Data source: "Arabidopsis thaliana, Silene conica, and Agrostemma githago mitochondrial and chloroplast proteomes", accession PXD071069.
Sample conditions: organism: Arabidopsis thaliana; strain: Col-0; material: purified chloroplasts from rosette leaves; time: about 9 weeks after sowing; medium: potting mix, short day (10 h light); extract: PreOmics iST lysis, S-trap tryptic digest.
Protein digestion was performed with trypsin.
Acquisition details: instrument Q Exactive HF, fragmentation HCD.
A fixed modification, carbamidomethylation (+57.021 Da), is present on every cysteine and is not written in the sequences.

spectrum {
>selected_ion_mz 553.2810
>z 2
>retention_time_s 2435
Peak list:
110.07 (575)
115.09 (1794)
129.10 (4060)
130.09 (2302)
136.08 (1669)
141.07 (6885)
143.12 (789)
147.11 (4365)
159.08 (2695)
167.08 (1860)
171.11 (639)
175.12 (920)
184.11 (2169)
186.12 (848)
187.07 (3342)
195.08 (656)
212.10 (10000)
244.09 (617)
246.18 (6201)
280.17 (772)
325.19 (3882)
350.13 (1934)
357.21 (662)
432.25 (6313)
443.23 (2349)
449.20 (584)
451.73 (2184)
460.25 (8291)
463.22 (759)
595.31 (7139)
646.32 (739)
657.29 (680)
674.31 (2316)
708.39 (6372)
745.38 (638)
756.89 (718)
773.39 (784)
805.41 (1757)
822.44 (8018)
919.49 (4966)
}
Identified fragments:
147.11,y1
246.18,y2
432.25,y4
595.31,y5
708.39,y6
822.44,y7
919.49,y8
460.25,y8(2+)
187.07,b2
674.31,b6
129.10,y1-H2O
130.09,y1-NH3
357.21,y3-H2O
805.41,y7-NH3
451.73,y8-NH3(2+)
657.29,b6-NH3
159.08,a2
646.32,a6
184.11,PN-CO internal
212.10,PN internal
325.19,PNL internal
350.13,YGE internal
449.20,YGEV internal
463.22,LYGE internal
136.08,Y immonium
Best candidate: ADPNLYGEVK (99%)
Chemical formula: C49H76N12O17
Monoisotopic mass: 1104.5451 Da
Intensity explained: 82%
Bonds covered: 7 of 9
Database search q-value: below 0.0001
Order taken from the database: A1-D2, G7-E8